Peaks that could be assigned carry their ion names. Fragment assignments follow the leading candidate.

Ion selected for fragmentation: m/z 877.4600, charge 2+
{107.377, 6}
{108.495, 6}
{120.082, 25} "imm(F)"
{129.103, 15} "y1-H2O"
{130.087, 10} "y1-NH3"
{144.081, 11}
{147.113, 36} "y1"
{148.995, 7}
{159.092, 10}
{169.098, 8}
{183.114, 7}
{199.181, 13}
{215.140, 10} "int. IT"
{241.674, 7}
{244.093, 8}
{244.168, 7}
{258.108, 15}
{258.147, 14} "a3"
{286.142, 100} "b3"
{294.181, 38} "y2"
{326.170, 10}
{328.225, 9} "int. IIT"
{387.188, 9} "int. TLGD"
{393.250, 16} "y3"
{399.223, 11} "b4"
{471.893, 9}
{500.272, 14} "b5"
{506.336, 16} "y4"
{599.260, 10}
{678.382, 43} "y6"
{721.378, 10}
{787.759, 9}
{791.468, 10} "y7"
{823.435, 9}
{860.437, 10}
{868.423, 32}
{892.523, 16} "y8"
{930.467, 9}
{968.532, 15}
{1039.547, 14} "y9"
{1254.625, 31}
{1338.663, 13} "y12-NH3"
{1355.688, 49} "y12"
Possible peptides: {"GDIITNTM(ox)TLGDIVFK": "almost certain, 99%"}
Modified residues: oxidation on M8 | Elemental formula: C77H128N18O26S | Explained intensity: 64% | Protein: Fatty acid-binding protein, liver (FABP1, P07148) | Species: Homo sapiens | Order not shown by the fragments: G1-I3, N6-T7, G11-D12

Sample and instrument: The biological material was derived from Homo sapiens. Recorded for this sample: material: colorectal tissue, microdissected cells (FFPE); clinical group: adenoma. Fragmented by HCD.